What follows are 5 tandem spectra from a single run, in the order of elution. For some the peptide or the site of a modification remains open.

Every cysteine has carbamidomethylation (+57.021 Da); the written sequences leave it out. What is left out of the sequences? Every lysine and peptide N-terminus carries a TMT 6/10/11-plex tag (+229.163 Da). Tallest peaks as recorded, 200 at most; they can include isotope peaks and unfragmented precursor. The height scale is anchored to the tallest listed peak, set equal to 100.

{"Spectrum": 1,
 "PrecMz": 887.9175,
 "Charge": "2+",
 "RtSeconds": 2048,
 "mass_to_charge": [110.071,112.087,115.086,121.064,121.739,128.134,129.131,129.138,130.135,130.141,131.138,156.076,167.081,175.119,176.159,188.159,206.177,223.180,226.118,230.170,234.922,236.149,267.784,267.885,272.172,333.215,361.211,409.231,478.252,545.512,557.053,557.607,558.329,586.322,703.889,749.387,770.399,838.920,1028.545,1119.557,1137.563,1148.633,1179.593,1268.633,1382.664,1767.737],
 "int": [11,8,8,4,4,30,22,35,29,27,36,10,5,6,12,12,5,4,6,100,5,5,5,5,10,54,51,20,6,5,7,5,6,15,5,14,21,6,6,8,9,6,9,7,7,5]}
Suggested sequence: MPQPSSGRES(ph)PRH
Confidence in the match: 0.95
Close rivals: -
Theoretical neutral mass: 1773.8185 Da
Share of listed intensity explained: 71%
Protein match: NADH dehydrogenase [ubiquinone] flavoprotein 3, mitochondrial (NDUFV3, P56181)
Taxon: Homo sapiens
Peak labels: 110.071 [imm H], 112.087 [imm R-NH3], 128.134 [tag reporter], 129.131 [tag reporter], 129.138 [tag reporter], 130.135 [tag reporter], 130.141 [tag reporter], 131.138 [tag reporter], 156.076 [y1], 226.118 [internal PQ], 230.170 [intact tag], 333.215 [a1], 361.211 [b1], 409.231 [y3], 478.252 [y4-H3PO4], 558.329 [a3], 586.322 [b3], 838.920 [precursor-H3PO4^2+], 1268.633 [b10-H3PO4]

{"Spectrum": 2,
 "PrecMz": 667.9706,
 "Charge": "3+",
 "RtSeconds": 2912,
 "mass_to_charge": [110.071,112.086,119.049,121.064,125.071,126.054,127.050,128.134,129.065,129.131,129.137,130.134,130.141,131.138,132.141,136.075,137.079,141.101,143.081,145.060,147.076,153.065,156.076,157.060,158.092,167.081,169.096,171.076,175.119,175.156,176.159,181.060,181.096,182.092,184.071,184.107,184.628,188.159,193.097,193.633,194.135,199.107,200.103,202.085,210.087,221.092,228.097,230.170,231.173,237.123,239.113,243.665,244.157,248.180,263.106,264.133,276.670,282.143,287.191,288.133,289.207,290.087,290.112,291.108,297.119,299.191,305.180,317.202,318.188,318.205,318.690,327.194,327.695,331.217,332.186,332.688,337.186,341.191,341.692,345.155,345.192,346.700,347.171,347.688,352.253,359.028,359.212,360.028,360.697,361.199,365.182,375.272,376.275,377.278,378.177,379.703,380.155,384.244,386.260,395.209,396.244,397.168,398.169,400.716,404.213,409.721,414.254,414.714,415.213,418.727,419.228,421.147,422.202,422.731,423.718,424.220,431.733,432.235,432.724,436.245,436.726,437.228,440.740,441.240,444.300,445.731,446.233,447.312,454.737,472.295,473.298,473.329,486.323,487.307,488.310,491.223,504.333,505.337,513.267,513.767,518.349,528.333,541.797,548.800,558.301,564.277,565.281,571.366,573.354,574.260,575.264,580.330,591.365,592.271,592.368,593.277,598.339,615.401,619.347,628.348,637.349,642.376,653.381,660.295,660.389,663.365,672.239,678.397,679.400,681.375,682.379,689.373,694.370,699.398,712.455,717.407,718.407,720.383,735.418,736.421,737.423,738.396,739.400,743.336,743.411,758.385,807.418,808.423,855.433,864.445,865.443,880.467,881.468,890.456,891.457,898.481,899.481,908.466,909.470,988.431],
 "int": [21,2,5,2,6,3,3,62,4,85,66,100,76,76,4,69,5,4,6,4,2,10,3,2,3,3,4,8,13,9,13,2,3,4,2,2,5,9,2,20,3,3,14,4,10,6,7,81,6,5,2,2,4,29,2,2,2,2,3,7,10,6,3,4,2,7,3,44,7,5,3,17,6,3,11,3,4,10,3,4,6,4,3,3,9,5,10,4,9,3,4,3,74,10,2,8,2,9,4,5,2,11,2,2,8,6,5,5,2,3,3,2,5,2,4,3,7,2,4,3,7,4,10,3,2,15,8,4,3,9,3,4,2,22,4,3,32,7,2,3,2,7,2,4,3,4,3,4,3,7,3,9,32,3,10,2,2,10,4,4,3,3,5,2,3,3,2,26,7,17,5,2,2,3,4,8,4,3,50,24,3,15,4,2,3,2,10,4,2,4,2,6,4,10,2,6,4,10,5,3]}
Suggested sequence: SPPS(ph)TGS(ph)TYGSSQK
Confidence in the match: 0.45
Close rivals: SPPS(ph)TGST(ph)YGSSQK, 0.25; SPPST(ph)GS(ph)TYGSSQK, 0.10; SPPST(ph)GST(ph)YGSSQK, 0.10
Same sequence; the site is what is uncertain.
Protein match: Thyroid hormone receptor-associated protein 3 (THRAP3, Q9Y2W1)
Taxon: Homo sapiens
Peak labels (first sequence): 127.050 [internal GS-H2O], 128.134 [tag reporter], 129.131 [tag reporter], 129.137 [tag reporter], 130.134 [tag reporter], 130.141 [tag reporter], 131.138 [tag reporter], 132.141 [tag reporter M+1], 136.075 [imm Y], 137.079 [imm Y M+1], 145.060 [internal GS], 193.097 [internal YG-CO], 221.092 [internal YG], 230.170 [intact tag], 231.173 [intact tag M+1], 244.157 [y2-NH3^2+], 289.207 [a1], 317.202 [b1], 318.205 [b1 M+1], 376.275 [y1], 377.278 [y1 M+1], 386.260 [a2], 396.244 [b2-H2O], 414.254 [b2], 440.740 [y6-H2O^2+], 441.240 [y6-H2O^2+ M+1], 486.323 [y2-H2O], 487.307 [y2-NH3], 488.310 [y2-NH3 M+1], 504.333 [y2], 505.337 [y2 M+1], 573.354 [y3-H2O], 580.330 [b4-H3PO4], 591.365 [y3], 592.368 [y3 M+1], 660.295 [b4-H2O], 660.389 [y4-H2O], 678.397 [y4], 679.400 [y4 M+1], 681.375 [b5-H3PO4], 682.379 [b5-H3PO4 M+1], 717.407 [y5-H2O], 718.407 [y5-H2O M+1], 735.418 [y5], 736.421 [y5 M+1], 737.423 [y5 M+2], 738.396 [b6-H3PO4], 739.400 [b6-H3PO4 M+1], 880.467 [y6-H2O], 881.468 [y6-H2O M+1], 898.481 [y6], 899.481 [y6 M+1]

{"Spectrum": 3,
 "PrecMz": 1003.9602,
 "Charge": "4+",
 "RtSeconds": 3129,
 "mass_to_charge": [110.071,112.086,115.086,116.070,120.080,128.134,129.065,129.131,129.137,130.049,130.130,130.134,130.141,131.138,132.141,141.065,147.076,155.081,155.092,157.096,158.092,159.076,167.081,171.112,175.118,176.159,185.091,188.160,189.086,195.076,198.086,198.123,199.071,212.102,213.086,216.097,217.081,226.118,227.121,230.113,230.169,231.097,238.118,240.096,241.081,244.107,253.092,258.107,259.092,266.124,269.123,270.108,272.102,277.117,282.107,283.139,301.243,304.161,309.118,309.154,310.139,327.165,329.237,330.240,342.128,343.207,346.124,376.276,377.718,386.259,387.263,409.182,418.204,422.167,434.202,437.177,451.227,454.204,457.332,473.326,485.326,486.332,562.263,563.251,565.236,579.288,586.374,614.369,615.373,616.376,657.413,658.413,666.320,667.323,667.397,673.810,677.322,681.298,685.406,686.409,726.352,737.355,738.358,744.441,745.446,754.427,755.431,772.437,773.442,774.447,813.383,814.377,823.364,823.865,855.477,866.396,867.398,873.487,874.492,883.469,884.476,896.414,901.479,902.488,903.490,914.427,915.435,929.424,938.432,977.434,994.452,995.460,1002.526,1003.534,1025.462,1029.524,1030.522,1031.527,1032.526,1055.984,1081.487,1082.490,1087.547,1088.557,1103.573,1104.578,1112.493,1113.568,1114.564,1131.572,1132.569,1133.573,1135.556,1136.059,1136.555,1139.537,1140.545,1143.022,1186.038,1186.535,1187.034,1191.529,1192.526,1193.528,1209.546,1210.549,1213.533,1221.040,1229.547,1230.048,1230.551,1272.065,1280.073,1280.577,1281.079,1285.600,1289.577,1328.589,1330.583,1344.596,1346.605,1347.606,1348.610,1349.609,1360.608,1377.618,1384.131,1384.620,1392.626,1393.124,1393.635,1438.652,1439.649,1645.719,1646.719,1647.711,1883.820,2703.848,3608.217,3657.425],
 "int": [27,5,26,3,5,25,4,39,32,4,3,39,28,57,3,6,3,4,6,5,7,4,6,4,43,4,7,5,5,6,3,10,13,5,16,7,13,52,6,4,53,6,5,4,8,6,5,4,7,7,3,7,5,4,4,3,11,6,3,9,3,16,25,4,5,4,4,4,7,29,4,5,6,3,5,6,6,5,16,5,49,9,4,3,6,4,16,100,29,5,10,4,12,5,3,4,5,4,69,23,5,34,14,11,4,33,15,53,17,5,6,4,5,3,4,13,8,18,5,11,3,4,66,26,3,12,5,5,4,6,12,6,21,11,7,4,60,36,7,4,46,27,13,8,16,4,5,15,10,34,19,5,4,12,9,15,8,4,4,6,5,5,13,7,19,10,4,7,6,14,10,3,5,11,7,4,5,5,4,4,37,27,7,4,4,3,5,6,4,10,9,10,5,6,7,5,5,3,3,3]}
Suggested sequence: VGVEASEETPQTSSSSARPGT(ph)PSDHQSQEASQFER
Confidence in the match: 0.20
Close rivals: VGVEASEETPQTS(ph)SSSARPGTPSDHQSQEASQFER, 0.20; VGVEASEETPQTSS(ph)SSARPGTPSDHQSQEASQFER, 0.20; VGVEASEETPQTSSS(ph)SARPGTPSDHQSQEASQFER, 0.15; anything else, 0.25
Same sequence; the site is what is uncertain.
Peak labels (first sequence): 110.071 [imm H], 112.086 [imm R-NH3], 120.080 [imm F], 128.134 [tag reporter], 129.131 [tag reporter], 129.137 [tag reporter], 130.130 [tag reporter], 130.134 [tag reporter], 130.141 [tag reporter], 131.138 [tag reporter], 132.141 [tag reporter M+1], 141.065 [internal AS-H2O], 155.081 [internal PG], 157.096 [internal GV], 158.092 [y1-NH3], 159.076 [internal AS], 167.081 [internal PS-H2O], 175.118 [y1], 185.091 [internal PS], 189.086 [internal TS], 198.086 [internal QS-H2O], 199.071 [internal SE-H2O], 212.102 [internal QT-H2O], 213.086 [internal ET-H2O], 216.097 [internal QS], 217.081 [internal SE], 226.118 [y3^2+], 230.113 [internal QT], 230.169 [intact tag], 231.097 [internal ET], 240.096 [internal QE-H2O], 241.081 [internal EE-H2O], 253.092 [internal DH], 258.107 [internal QE], 259.092 [internal EE], 266.124 [internal HQ], 277.117 [internal FE], 301.243 [a1], 304.161 [y2], 309.154 [internal TPQ-H2O], 327.165 [internal TPQ], 329.237 [b1], 330.240 [b1 M+1], 346.124 [internal SEE], 386.259 [b2], 387.263 [b2 M+1], 434.202 [y3-NH3], 437.177 [internal PSDH], 451.227 [y3], 457.332 [a3], 485.326 [b3], 486.332 [b3 M+1], 562.263 [y4-NH3], 565.236 [internal PSDHQ], 579.288 [y4], 586.374 [a4], 614.369 [b4], 615.373 [b4 M+1], 616.376 [b4 M+2], 657.413 [a5], 658.413 [a5 M+1], 666.320 [y5], 667.323 [y5 M+1], 667.397 [b5-H2O], 673.810 [y11^2+], 685.406 [b5], 686.409 [b5 M+1], 737.355 [y6], 738.358 [y6 M+1], 744.441 [a6], 745.446 [a6 M+1], 754.427 [b6-H2O], 755.431 [b6-H2O M+1], 772.437 [b6], 773.442 [b6 M+1], 774.447 [b6 M+2], 823.364 [y14^2+], 823.865 [y14^2+ M+1], 866.396 [y7], 867.398 [y7 M+1], 873.487 [a7], 874.492 [a7 M+1], 883.469 [b7-H2O], 884.476 [b7-H2O M+1], 901.479 [b7], 902.488 [b7 M+1], 903.490 [b7 M+2], 977.434 [y8-NH3], 994.452 [y8], 995.460 [y8 M+1], 1002.526 [a8], 1003.534 [a8 M+1], 1030.522 [b8], 1031.527 [b8 M+1], 1032.526 [b8 M+2], 1081.487 [y9], 1082.490 [y9 M+1], 1103.573 [a9], 1104.578 [a9 M+1], 1113.568 [b9-H2O], 1114.564 [b9-H2O M+1], 1131.572 [b9], 1132.569 [b9 M+1], 1133.573 [b9 M+2], 1135.556 [b21-H3PO4^2+], 1186.038 [y22-H3PO4^2+], 1186.535 [y22-H3PO4^2+ M+1], 1187.034 [y22-H3PO4^2+ M+2], 1191.529 [y10-H2O], 1192.526 [y10-NH3], 1193.528 [y10-NH3 M+1], 1209.546 [y10], 1210.549 [y10 M+1], 1229.547 [y23-H3PO4^2+], 1230.048 [y23-H3PO4^2+ M+1], 1230.551 [y23-H3PO4^2+ M+2], 1280.073 [y24-H3PO4^2+], 1280.577 [y24-H3PO4^2+ M+1], 1281.079 [y24-H3PO4^2+ M+2], 1328.589 [y11-H2O], 1346.605 [y11], 1347.606 [y11 M+1], 1348.610 [y11 M+2], 1349.609 [y11 M+3], 1392.626 [y26-H3PO4^2+], 1393.124 [y26-H3PO4^2+ M+1], 1393.635 [y26-H3PO4^2+ M+2], 1645.719 [y14], 1646.719 [y14 M+1], 1647.711 [y14 M+2]

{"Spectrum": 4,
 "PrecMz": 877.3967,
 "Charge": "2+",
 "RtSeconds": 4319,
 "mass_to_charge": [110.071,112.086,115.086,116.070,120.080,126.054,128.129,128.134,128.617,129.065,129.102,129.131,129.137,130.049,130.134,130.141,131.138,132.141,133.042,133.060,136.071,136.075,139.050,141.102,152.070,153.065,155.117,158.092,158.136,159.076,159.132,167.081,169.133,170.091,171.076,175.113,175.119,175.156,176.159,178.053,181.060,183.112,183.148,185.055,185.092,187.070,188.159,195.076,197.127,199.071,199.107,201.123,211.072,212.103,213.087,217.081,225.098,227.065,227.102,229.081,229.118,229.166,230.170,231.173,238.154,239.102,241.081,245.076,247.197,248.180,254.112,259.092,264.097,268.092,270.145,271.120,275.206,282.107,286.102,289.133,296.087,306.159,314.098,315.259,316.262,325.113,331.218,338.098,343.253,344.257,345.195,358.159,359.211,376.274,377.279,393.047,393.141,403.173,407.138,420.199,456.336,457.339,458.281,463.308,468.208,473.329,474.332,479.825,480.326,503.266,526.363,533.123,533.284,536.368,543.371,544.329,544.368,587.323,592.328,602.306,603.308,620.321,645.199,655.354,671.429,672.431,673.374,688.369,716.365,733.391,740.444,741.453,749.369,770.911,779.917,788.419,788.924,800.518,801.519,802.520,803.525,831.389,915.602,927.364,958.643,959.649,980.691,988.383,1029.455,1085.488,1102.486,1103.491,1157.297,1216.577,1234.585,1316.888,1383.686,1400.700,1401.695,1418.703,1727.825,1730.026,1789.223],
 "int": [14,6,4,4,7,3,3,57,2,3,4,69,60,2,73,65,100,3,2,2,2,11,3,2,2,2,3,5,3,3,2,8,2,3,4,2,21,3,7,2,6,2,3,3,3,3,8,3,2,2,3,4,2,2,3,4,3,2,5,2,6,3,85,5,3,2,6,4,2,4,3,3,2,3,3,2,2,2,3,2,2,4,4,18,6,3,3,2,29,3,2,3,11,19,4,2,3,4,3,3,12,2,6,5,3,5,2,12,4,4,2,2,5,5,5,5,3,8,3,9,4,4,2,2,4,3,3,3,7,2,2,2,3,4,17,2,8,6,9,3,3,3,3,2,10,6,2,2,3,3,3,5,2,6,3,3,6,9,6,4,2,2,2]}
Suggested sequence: ILSQS(ph)T(ph)DSLNMR
Confidence in the match: 0.35
Close rivals: ILSQST(ph)DS(ph)LNMR, 0.30; ILSQS(ph)TDS(ph)LNMR, 0.30
Same sequence; the site is what is uncertain.
Protein match: Rho guanine nucleotide exchange factor 2 (ARHGEF2, Q92974)
Taxon: Homo sapiens
Peak labels (first sequence): 112.086 [imm R-NH3], 128.129 [tag reporter], 128.134 [tag reporter], 129.131 [tag reporter], 129.137 [tag reporter], 130.134 [tag reporter], 130.141 [tag reporter], 131.138 [tag reporter], 132.141 [tag reporter M+1], 158.092 [y1-NH3], 175.119 [y1], 230.170 [intact tag], 231.173 [intact tag M+1], 289.133 [y2-NH3], 306.159 [y2], 315.259 [a1], 316.262 [a1 M+1], 343.253 [b1], 344.257 [b1 M+1], 403.173 [y3-NH3], 420.199 [y3], 456.336 [b2], 457.339 [b2 M+1], 533.284 [y4], 543.371 [b3], 602.306 [y5-H2O], 603.308 [y5-H2O M+1], 620.321 [y5], 671.429 [b4], 672.431 [b4 M+1], 740.444 [b5-H3PO4]

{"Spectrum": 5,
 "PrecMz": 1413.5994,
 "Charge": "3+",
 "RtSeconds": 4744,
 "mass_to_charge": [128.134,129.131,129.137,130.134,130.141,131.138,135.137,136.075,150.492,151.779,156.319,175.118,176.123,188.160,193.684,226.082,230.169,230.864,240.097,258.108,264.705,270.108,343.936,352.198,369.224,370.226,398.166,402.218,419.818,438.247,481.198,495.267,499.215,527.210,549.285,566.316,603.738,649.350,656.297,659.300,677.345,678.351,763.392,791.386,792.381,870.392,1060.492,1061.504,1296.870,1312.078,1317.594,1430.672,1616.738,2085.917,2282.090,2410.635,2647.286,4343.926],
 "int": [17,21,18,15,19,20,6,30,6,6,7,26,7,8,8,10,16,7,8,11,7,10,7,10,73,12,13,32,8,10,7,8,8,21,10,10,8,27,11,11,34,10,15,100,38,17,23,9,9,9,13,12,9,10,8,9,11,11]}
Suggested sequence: GDFQNPGDQELLSSEENYYSTSYSQSDSQCGS(ph)PPR
Confidence in the match: 0.90
Close rivals: -
Theoretical neutral mass: 4237.7535 Da
Share of listed intensity explained: 73%
Protein match: Rho GTPase-activating protein 12 (ARHGAP12, Q8IWW6)
Taxon: Homo sapiens
Peak labels: 128.134 [tag reporter], 129.131 [tag reporter], 129.137 [tag reporter], 130.134 [tag reporter], 130.141 [tag reporter], 131.138 [tag reporter], 136.075 [imm Y], 175.118 [y1], 176.123 [y1 M+1], 230.169 [intact tag], 240.097 [internal QE-H2O], 258.108 [internal QE], 270.108 [internal PGD], 352.198 [y3-NH3], 369.224 [y3], 370.226 [y3 M+1], 398.166 [internal PGDQ], 402.218 [b2], 438.247 [y4-H3PO4], 495.267 [y5-H3PO4], 527.210 [internal PGDQE], 549.285 [b3], 649.350 [a4], 677.345 [b4], 678.351 [b4 M+1], 763.392 [a5], 791.386 [b5], 870.392 [y8-H3PO4], 1060.492 [b8], 1061.504 [b8 M+1], 1317.594 [b10], 1430.672 [b11]

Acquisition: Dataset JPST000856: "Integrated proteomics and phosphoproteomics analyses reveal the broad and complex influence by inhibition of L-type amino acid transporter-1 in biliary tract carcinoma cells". The origin of the sample is Homo sapiens. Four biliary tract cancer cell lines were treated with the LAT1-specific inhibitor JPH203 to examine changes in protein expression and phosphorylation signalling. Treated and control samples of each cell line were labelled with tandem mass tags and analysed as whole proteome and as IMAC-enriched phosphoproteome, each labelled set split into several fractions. Sample conditions: strain: KKU-100; material: biliary tract cancer cells; extract: IMAC phosphopeptide enrichment. For digestion, trypsin was used. The spectra were recorded on Q Exactive.